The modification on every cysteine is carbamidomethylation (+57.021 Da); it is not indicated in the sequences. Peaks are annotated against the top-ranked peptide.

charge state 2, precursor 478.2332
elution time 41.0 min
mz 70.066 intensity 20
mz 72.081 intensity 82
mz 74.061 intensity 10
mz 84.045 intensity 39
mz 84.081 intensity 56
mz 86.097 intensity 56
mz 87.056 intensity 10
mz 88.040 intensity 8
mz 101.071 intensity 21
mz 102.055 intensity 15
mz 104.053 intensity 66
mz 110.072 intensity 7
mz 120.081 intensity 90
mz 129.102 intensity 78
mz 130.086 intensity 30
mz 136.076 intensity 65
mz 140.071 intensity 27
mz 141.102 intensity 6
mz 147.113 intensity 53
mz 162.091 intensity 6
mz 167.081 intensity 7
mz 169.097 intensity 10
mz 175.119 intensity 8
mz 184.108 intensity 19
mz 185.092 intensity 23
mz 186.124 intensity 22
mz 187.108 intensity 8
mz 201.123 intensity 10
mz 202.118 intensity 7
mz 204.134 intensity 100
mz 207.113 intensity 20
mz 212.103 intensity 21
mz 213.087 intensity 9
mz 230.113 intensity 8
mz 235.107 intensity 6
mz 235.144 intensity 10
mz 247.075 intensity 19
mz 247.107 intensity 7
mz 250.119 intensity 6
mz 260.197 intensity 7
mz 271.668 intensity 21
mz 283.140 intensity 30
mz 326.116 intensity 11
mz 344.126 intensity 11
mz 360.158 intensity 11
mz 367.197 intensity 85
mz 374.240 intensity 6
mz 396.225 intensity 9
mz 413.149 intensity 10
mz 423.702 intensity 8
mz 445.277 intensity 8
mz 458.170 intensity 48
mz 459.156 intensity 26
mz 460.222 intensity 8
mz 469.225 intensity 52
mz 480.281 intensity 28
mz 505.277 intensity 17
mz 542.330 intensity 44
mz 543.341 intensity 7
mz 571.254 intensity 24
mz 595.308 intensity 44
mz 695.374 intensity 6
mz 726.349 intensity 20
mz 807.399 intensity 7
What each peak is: 147.113 [y1]; 204.134 [y2]; 367.197 [y3]; 480.281 [y4]; 595.308 [y5]; 726.349 [y6]; 230.113 [b2]; 129.102 [y1-H2O]; 130.086 [y1-NH3]; 186.124 [y2-H2O]; 187.108 [y2-NH3]; 212.103 [b2-H2O]; 213.087 [b2-NH3]; 344.126 [b3-NH3]; 458.170 [b4-H2O]; 459.156 [b4-NH3]; 571.254 [b5-H2O]; 101.071 [a1]; 202.118 [a2]; 469.225 [prec-H2O++]; 247.075 [MD internal]; 360.158 [MDI internal]; 74.061 [imm(T)]; 84.045 [imm(Q-NH3)]; 84.081 [imm(K-NH3)]; 86.097 [imm(L/I)]; 88.040 [imm(D)]; 104.053 [imm(M)]; 136.076 [imm(Y)]
Putative peptide: QTMDIYGK - 99%
Modified residues: none | Calculated mass: 954.4481 Da | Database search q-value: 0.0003 | Protein: Uncharacterized protein (PBR_2004, D8DWH1) | Protein positions: 170-177 | Taxon: Segatella baroniae | Measured neutral mass: 954.452 Da | Residues the ladder does not order: Q1-T2

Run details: Sample source (organism): Segatella baroniae B14. The sample: strain: B14; material: cells; medium: M2-B. The digest was prepared with trypsin. The instrument was Q Exactive HF, and the fragmentation method was HCD.